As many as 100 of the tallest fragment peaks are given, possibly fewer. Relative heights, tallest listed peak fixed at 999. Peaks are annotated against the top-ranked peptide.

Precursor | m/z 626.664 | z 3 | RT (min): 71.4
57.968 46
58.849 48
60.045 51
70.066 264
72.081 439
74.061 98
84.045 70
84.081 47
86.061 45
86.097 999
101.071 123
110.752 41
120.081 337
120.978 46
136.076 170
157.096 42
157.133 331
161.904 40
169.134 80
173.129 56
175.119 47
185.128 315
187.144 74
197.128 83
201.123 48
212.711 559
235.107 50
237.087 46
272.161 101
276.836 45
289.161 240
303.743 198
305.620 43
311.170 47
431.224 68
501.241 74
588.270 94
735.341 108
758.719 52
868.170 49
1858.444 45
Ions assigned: y1 +R (175.119), y2 +N (289.161), y4 +PD (501.241), y5 +S (588.270), y6 +F (735.341), b2 +AL (185.128), b3 +S (272.161), a2 (157.133), internal-PV-CO (169.134), internal-LS-CO (173.129), internal-PV (197.128), internal-LS (201.123), internal-YA (235.107), imm. S (60.045), imm. P (70.066), imm. V (72.081), imm. T (74.061), imm. Q-NH3 (84.045), imm. L/I (86.097), imm. Q (101.071), imm. F (120.081), imm. Y (136.076)
Best candidate: ALSPVYAVQTLFSPDNR
ID confidence: 90%
Close rivals: n/a
Monoisotopic mass: 1876.9683 Da
Cleavages seen: 7 of 16
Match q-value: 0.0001
Taxon: Fructobacillus tropaeoli

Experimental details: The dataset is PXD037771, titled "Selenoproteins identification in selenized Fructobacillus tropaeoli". Taxon: Fructobacillus tropaeoli. Recorded for this sample: strain: CRL 2034; material: cell-free extract; medium: MRSf; time: 24 h growth; extract: size-exclusion chromatography selenium peak fraction, trypsin digest. Protein cleavage by trypsin. Instrument: Q Exactive HF (fragmentation by HCD).